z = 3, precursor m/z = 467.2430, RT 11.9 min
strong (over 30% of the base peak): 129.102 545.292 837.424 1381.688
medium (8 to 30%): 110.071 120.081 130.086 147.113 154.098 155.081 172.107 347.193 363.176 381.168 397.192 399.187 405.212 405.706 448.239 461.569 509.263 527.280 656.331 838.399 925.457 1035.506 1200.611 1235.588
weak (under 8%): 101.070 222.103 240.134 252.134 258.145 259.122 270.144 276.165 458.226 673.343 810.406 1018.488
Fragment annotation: a1 101.070, immonium H 110.071, immonium F 120.081, y1-H2O 129.102, y1-NH3 130.086, y1 147.113, a2 172.107, internal-PTA-H2O 252.134, y2-H2O 258.145, internal-PTA 270.144, y3 347.193, internal-GWH 381.168, internal-PTAE 399.187, y4 448.239, p-NH3 3+ 461.569, internal-KGWH 509.263, y9 2+ 527.280, y5 545.292, b7-H2O 837.424, b7-NH3 838.399, y8 925.457, b9-H2O 1035.506, y10 1200.611, b11-H2O 1235.588
Peptide matches:
* QAFKGWHPTAEK	confident
Mods: none
Monoisotopic mass: 1398.7044 Da
From protein: FAD-binding domain-containing protein (SMACR_07304, A0A8S8ZJW4)
Taxon: Sordaria macrospora
Observed mass: 1398.707 Da

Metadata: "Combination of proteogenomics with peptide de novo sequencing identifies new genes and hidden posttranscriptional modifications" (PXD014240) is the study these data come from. Sample: Sordaria macrospora. The sample was digested using trypsin.